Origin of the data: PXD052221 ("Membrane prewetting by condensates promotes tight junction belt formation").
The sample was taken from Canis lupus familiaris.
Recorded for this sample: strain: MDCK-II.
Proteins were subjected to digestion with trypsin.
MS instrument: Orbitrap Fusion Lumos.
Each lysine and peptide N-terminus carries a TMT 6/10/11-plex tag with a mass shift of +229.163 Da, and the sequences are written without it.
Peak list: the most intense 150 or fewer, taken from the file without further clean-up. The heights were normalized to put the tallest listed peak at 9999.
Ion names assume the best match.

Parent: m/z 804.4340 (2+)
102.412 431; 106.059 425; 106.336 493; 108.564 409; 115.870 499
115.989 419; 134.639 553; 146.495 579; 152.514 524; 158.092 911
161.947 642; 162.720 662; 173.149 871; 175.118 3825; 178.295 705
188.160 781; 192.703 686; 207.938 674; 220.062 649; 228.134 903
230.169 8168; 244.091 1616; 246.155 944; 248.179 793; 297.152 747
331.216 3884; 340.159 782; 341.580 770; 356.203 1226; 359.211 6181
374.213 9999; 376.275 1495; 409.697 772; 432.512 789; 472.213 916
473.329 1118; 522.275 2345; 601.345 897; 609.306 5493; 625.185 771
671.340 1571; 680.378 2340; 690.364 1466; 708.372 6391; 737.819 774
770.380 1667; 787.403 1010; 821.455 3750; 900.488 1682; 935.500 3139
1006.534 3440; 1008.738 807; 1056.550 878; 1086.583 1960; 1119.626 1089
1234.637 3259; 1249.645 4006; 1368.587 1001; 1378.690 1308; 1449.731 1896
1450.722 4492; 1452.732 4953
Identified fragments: 175.12 [y1 +R] | 246.16 [y2 +A] | 374.21 [y3 +Q] | 787.40 [y7] | 900.49 [y8 +L] | 1086.58 [y10 +SV] | 1249.65 [y11 +Y] | 359.21 [b1 +E] | 522.28 [b2 +Y] | 609.31 [b3 +S] | 708.37 [b4 +V] | 821.46 [b5 +L] | 935.50 [b6 +N] | 1006.53 [b7 +A] | 1119.63 [b8 +I] | 1234.64 [b9 +D] | 158.09 [y1-NH3] | 356.20 [y3-H2O] | 472.21 [y4-NH3] | 770.38 [y7-NH3] | 690.36 [b4-H2O] | 331.22 [a1] | 680.38 [a4] | 228.13 [internal LN] | 244.09 [internal DQ] | 230.17 [cleaved tag]
Candidate: EYSVLNAIDQAR
ID confidence: 0.99
Modifications: only the fixed ones | Chemical formula: C67[13C]4H115N18[15N]O23 | Calculated monoisotopic mass: 1606.8518 Da | Error: +1.0 ppm | Bond coverage: 11 of 11 | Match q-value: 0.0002 | Observed mass: 1606.853 Da